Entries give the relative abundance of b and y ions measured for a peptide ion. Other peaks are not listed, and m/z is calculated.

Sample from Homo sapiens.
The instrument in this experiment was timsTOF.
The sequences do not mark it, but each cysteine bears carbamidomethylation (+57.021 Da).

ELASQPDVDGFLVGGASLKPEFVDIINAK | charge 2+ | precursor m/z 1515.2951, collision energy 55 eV
#1 332.193  963 = y3
#2 445.277  617 = y4
#3 529.262  543 = b5
#4 741.341  420 = b7
#5 1145.620  1000 = y10
#6 1473.831  852 = y13

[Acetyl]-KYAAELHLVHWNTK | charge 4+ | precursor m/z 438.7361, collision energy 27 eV
#1 334.176  754 = b2
#2 362.203  642 = y3
#3 392.709  1000 = y6(2+)
#4 405.213  313 = b3
#5 428.222  933 = b7(2+)
#6 476.250  858 = b4
#7 517.780  858 = y8(2+)
#8 548.283  560 = y4
#9 574.322  313 = y9(2+)
#10 638.844  582 = y10(2+)
#11 674.362  530 = y11(2+)
#12 685.342  589 = y5
#13 709.881  709 = y12(2+)
#14 718.377  246 = b6
#15 784.410  246 = y6
#16 897.494  604 = y7
#17 1034.553  672 = y8
#18 1067.588  306 = b9

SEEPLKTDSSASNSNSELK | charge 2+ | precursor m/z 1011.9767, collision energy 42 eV
#1 260.197  597 = y2
#2 684.356  903 = b6
#3 785.404  1000 = b7
#4 791.389  984 = y7
#5 878.421  371 = y8
#6 900.431  452 = b8

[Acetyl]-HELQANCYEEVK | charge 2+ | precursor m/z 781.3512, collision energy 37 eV
#1 309.119  1000 = b2
#2 422.203  525 = b3
#3 504.266  418 = y4
#4 550.262  638 = b4
#5 621.299  369 = b5
#6 667.330  192 = y5
#7 735.342  709 = b6
#8 827.360  369 = y6
#9 895.373  177 = b7
#10 1012.440  255 = y8
#11 1140.499  376 = y9
#12 1187.479  858 = b9
#13 1253.583  454 = y10
#14 1316.521  248 = b10

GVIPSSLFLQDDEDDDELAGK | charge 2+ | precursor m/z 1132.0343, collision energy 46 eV
#1 454.266  780 = b5
#2 541.298  880 = b6
#3 632.325  1000 = y6
#4 747.352  710 = y7
#5 801.451  720 = b8
#6 914.535  500 = b9
#7 1042.593  600 = b10
#8 1221.475  360 = y11
#9 1349.534  560 = y12
#10 1462.618  530 = y13

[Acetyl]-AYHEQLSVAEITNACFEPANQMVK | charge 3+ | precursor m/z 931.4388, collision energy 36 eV
#1 377.222  133 = y3
#2 394.210  217 = y7(2+)
#3 414.177  138 = b3
#4 458.731  167 = y8(2+)
#5 505.280  134 = y4
#6 521.254  552 = b9(2+)
#7 532.266  167 = y9(2+)
#8 543.220  104 = b4
#9 585.775  215 = b10(2+)
#10 612.281  172 = y10(2+)
#11 619.323  134 = y5
#12 642.317  432 = b11(2+)
#13 647.800  181 = y11(2+)
#14 671.278  170 = b5
#15 690.360  240 = y6
#16 692.841  152 = b12(2+)
#17 704.821  168 = y12(2+)
#18 749.862  229 = b13(2+)
#19 755.345  127 = y13(2+)
#20 784.362  375 = b6
#21 785.381  217 = b14(2+)
#22 787.413  1000 = y7
#23 811.887  73 = y14(2+)
#24 865.396  222 = b15(2+)
#25 871.394  104 = b7
#26 876.408  125 = y15(2+)
#27 911.927  118 = y16(2+)
#28 916.456  269 = y8
#29 938.930  192 = b16(2+)
#30 961.461  127 = y17(2+)
#31 970.463  229 = b8
#32 1003.452  158 = b17(2+)
#33 1004.977  138 = y18(2+)
#34 1041.500  249 = b9
#35 1061.519  167 = y19(2+)
#36 1063.524  237 = y9
#37 1087.497  163 = b19(2+)
#38 1144.518  124 = b20(2+)
#39 1170.543  170 = b10
#40 1208.547  263 = b21(2+)
#41 1223.555  84 = y10
#42 1274.068  143 = b22(2+)
#43 1283.627  113 = b11
#44 1294.592  63 = y11
#45 1323.602  95 = b23(2+)
#46 1384.674  127 = b12
#47 1408.635  136 = y12
#48 1498.717  93 = b13
#49 1509.682  90 = y13
#50 1569.754  186 = b14